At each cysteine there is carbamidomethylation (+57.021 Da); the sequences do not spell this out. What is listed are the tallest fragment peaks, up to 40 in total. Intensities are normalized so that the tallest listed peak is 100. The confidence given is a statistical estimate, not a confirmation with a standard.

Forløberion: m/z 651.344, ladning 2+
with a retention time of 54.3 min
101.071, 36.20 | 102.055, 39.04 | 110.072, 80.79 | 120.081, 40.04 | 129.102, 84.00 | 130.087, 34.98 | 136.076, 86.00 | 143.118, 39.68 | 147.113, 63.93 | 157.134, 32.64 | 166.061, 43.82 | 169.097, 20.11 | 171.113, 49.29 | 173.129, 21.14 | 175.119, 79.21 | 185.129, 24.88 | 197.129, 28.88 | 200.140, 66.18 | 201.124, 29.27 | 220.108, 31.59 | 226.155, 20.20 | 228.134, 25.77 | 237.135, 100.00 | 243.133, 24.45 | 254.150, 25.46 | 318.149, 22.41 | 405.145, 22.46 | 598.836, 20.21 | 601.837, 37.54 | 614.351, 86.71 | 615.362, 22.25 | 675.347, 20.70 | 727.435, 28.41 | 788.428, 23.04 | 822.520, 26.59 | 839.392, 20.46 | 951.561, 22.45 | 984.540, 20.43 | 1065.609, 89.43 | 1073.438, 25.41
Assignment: AVM(ox)EQIPEIQK
ID confidence: near certain, 99%
Modified residues: oxidation on M3; Elemental formula: C56H96N14O19S; Matched intensity: 34%; Observed mass: 1300.673 Da
Peak identities:
101.071, 36.20 "Q immonium" | 102.055, 39.04 "E immonium" | 110.072, 80.79 "unassigned" | 120.081, 40.04 "unassigned" | 129.102, 84.00 "y1-H2O" | 130.087, 34.98 "y1-NH3" | 136.076, 86.00 "unassigned" | 143.118, 39.68 "a2" | 147.113, 63.93 "y1" | 157.134, 32.64 "unassigned" | 166.061, 43.82 "unassigned" | 169.097, 20.11 "unassigned" | 171.113, 49.29 "b2" | 173.129, 21.14 "unassigned" | 175.119, 79.21 "unassigned" | 185.129, 24.88 "unassigned" | 197.129, 28.88 "unassigned" | 200.140, 66.18 "unassigned" | 201.124, 29.27 "unassigned" | 220.108, 31.59 "unassigned" | 226.155, 20.20 "unassigned" | 228.134, 25.77 "unassigned" | 237.135, 100.00 "unassigned" | 243.133, 24.45 "unassigned" | 254.150, 25.46 "b3-CH4SO" | 318.149, 22.41 "b3" | 405.145, 22.46 "internal M(ox)EQ" | 598.836, 20.21 "unassigned" | 601.837, 37.54 "unassigned" | 614.351, 86.71 "y5" | 615.362, 22.25 "unassigned" | 675.347, 20.70 "unassigned" | 727.435, 28.41 "y6" | 788.428, 23.04 "unassigned" | 822.520, 26.59 "unassigned" | 839.392, 20.46 "unassigned" | 951.561, 22.45 "unassigned" | 984.540, 20.43 "y8" | 1065.609, 89.43 "unassigned" | 1073.438, 25.41 "unassigned"

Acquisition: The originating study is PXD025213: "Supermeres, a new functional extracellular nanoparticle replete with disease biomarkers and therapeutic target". Taxon: Homo sapiens. Peptides were generated by digestion with trypsin. Instrument: Q Exactive Plus, HCD.